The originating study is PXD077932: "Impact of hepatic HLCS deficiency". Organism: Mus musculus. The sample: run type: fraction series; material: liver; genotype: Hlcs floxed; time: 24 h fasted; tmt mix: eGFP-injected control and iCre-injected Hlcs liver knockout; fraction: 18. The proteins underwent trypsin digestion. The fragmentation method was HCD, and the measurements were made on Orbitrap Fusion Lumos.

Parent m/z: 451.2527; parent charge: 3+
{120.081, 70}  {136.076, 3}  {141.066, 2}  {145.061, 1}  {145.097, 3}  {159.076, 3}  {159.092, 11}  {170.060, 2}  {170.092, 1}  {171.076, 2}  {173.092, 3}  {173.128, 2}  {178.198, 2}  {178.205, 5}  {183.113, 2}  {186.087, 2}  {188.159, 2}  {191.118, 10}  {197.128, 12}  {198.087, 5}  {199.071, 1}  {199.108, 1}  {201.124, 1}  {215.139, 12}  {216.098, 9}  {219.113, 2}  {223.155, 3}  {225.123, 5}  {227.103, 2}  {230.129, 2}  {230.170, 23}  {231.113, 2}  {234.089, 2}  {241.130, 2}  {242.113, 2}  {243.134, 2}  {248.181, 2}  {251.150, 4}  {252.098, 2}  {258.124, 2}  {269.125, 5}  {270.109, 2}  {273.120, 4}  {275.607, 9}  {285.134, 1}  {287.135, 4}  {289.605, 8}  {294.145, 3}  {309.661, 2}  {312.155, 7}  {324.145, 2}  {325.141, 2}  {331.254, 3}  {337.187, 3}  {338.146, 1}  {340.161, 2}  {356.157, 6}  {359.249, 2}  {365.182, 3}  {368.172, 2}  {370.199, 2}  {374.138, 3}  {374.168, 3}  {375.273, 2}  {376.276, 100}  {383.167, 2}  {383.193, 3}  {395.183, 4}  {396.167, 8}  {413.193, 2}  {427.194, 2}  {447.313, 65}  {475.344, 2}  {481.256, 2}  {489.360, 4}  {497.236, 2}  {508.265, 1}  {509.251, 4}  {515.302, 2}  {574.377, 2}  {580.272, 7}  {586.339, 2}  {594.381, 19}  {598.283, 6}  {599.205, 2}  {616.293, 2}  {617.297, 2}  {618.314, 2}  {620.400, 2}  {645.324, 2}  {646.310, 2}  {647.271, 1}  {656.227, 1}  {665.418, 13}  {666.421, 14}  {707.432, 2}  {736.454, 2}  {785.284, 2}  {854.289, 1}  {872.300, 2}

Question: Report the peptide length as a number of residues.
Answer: A total of 11 residues.

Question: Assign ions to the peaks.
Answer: 376.276 (y1 +K(+229.16)) | 447.313 (y2 +A) | 594.381 (y3 +F) | 665.418 (y4 +A) | 736.454 (y5 +A) | 243.134 (b2 +EL) | 616.293 (b6) | 359.249 (y1-NH3) | 225.123 (b2-H2O) | 312.155 (b3-H2O) | 383.193 (b4-H2O) | 497.236 (b5-H2O) | 598.283 (b6-H2O) | 215.139 (a2) | 141.066 (int SA-H2O) | 145.097 (int TA-CO) | 159.076 (int SA) | 173.092 (int TA) | 173.128 (int LS-CO) | 183.113 (int LS-H2O) | 186.087 (int AN) | 191.118 (int AF-CO) | 198.087 (int NT-H2O) | 201.124 (int LS) | 216.098 (int NT) | 219.113 (int AF) | 269.125 (int ANT-H2O) | 273.120 (int SAN) | 287.135 (int ANT) | 374.168 (int SANT) | 120.081 (immonium F) | 230.170 (whole tag)

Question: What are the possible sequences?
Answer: ELSANTAAFAK(+229.16) (0.99)